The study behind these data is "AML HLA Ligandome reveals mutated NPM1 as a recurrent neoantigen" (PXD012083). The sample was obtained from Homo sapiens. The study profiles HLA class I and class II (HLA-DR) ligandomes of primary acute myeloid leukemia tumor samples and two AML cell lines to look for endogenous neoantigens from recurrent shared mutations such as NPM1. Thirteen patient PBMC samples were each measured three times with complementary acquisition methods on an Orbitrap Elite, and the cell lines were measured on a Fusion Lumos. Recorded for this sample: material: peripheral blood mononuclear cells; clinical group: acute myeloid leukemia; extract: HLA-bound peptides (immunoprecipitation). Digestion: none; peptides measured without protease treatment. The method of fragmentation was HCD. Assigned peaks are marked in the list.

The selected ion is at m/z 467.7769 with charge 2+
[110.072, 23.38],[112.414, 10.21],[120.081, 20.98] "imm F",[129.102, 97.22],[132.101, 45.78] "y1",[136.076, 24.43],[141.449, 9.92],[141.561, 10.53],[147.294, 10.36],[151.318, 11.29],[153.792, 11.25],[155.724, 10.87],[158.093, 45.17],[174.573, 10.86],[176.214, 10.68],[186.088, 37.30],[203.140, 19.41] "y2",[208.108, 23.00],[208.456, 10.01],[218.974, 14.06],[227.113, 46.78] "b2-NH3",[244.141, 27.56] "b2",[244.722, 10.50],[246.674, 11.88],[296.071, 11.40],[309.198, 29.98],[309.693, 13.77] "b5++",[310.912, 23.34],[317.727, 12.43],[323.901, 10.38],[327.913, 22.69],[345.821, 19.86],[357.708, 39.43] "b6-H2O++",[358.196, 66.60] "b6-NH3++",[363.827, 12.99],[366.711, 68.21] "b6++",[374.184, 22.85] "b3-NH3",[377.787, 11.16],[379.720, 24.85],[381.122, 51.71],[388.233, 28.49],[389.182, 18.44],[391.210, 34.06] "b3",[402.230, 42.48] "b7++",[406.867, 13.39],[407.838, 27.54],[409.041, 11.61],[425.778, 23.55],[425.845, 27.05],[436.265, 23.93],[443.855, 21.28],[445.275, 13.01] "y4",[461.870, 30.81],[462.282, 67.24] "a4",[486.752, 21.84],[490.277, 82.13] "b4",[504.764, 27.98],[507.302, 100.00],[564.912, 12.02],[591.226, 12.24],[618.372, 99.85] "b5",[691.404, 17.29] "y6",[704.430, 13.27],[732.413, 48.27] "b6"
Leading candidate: SRFVKNAL
Match probability: 0.99
PTMs: none
Formula: C42H71N13O11
Monoisotopic mass: 933.5396 Da
Mass error: -0.4 ppm
Matched intensity: 43%
Cleavages seen: 6 of 7
From protein: Nuclear nucleic acid-binding protein C1D (C1D, Q13901)
Protein's organism: Homo sapiens
Observed mass: 933.539 Da